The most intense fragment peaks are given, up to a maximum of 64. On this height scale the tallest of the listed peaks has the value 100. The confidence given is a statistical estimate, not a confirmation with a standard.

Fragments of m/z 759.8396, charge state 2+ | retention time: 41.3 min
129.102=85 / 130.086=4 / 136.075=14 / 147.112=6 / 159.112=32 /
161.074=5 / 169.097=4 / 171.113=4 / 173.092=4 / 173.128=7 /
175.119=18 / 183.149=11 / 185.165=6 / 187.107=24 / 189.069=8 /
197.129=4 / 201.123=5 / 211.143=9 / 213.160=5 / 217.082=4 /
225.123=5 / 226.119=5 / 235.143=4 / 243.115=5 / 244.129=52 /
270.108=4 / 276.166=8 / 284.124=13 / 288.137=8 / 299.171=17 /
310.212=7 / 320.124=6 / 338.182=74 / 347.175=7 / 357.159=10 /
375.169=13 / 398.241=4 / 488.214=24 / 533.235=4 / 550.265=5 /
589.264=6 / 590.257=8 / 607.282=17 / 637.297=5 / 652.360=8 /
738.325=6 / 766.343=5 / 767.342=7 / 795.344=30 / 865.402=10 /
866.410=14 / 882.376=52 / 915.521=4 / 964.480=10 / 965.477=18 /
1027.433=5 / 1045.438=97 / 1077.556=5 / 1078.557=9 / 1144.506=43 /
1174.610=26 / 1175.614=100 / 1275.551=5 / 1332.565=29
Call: SVGMVYSGMGPDYR
Estimated confidence: confident, 99%
Not ruled out: none close
Modified residues: none; Calculated mass: 1517.6643 Da; Precursor mass error: +0.2 ppm; Intensity explained: 55%; Backbone bonds with an ion: 11 of 13; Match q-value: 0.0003; Stretches of unproven order: S1-V2, P11-D12
Peak assignments:
136.075  imm Y
159.112  a2
161.074  int GM-28
169.097  b2-18
175.119  y1
187.107  b2
189.069  int GM
226.119  b3-18
244.129  b3
270.108  int GPD
288.137  int VGM
338.182  y2
347.175  a4
357.159  b4-18
375.169  b4
533.235  y4-17
550.265  y4
590.257  y5-17
607.282  y5
637.297  b6
738.325  y6
795.344  y7
882.376  y8
1027.433  y9-18
1045.438  y9
1144.506  y10
1275.551  y11
1332.565  y12

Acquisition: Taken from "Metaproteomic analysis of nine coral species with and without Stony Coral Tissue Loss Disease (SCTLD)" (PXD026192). Sample details: organism: Dichocoenia stokesii; material: coral nubbin (tissue with skeleton). Proteins were subjected to digestion with trypsin. Instrument: Orbitrap Fusion Lumos.